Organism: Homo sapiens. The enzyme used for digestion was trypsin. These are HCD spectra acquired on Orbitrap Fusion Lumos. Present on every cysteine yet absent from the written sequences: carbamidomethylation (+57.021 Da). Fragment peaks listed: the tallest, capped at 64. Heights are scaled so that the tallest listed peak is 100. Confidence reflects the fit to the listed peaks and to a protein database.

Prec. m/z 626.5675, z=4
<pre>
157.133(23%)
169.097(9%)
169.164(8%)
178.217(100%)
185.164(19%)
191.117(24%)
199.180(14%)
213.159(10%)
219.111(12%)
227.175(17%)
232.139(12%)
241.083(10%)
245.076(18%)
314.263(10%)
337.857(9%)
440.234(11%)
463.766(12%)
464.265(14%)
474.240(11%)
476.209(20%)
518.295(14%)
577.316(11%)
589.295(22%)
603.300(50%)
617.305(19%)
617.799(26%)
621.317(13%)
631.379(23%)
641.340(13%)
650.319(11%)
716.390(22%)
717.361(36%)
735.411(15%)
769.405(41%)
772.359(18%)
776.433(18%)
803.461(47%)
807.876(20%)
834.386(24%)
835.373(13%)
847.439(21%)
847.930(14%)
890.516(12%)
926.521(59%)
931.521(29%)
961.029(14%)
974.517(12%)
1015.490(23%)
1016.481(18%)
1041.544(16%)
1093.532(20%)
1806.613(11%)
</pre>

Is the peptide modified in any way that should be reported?
Yes. Present: a diglycine remnant of ubiquitin on K3.

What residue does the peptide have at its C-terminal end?
That is arginine (R).

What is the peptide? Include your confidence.
IVK(gg)GYTLADEEEDPLIYQHR
Probability: 0.99
Next best: none close

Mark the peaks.
y7 926.52, y4 603.30, y5 716.39, y13^2 807.88, a2 185.16, y17-NH3^2 1016.48, y12^2 772.36, b6 776.43, y8 1041.54, y7^2 iso1 464.27, internal LIYQ 518.30, y7^2 463.77, y10^2 650.32, y3 440.23, b2 213.16